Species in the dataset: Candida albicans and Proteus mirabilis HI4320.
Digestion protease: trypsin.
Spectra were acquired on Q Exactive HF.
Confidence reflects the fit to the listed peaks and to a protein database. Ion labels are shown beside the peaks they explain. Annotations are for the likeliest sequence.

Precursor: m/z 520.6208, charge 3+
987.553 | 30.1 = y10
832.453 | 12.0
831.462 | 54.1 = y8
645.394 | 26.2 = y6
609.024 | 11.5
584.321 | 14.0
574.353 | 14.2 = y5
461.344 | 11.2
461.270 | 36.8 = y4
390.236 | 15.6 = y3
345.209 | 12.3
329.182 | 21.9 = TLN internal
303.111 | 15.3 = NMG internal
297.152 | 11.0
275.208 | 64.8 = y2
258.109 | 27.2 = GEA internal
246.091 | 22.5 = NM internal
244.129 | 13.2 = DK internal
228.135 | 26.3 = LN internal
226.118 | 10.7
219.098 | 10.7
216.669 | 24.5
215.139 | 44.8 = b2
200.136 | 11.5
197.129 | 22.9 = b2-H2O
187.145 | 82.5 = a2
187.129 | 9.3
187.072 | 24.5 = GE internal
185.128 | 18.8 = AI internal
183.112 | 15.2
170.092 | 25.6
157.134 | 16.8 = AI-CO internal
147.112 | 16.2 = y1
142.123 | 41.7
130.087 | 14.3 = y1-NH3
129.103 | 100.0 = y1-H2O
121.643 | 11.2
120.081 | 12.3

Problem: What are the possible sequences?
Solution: ITLNMGVGEAIADKK
Posterior probability: 99%

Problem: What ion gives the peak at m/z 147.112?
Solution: m/z 147.112, ion y1, the last residue (K), charge 1+.